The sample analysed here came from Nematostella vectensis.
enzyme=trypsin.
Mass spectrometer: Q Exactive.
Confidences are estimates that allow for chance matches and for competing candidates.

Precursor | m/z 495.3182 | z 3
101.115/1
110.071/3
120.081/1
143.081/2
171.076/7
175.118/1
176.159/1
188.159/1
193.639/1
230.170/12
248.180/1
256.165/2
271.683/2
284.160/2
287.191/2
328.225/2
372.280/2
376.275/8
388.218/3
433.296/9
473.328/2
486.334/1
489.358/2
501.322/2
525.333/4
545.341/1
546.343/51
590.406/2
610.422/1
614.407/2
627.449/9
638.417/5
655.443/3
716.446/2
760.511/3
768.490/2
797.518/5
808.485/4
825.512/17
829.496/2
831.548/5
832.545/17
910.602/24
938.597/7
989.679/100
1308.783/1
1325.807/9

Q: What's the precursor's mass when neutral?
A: A neutral mass of 1482.933 Da follows from (m/z − 1.00728) × 3.

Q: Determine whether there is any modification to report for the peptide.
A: Yes. Modification entry: a TMT 6/10/11-plex tag on the N-terminus, oxidation on P5, oxidation on P8 and a TMT 6/10/11-plex tag on K10.

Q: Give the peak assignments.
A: 376.275 = y1 +K(tmt), 433.296 = y2 +G, 546.343 = y3 +P(ox), 716.446 = y5 +GL, 829.496 = y6 +P(ox), 193.639 = b1++ +(tmt)-R, 271.683 = b3++ +VG, 655.443 = b4 +I, 328.225 = b4++, 768.490 = b5 +P(ox), 825.512 = b6 +G, 938.597 = b7 +L, 525.333 = b3-NH3, 638.417 = b4-NH3, 808.485 = b6-NH3, 627.449 = a4, 797.518 = a6, 910.602 = a7, 284.160 = internal-GIP(ox), 230.170 = whole tag

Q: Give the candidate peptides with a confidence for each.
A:
* (tmt)-RVGIP(ox)GLP(ox)GK(tmt) | probable, 90%

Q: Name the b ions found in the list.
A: b1, b3, b4, b5, b6 and b7.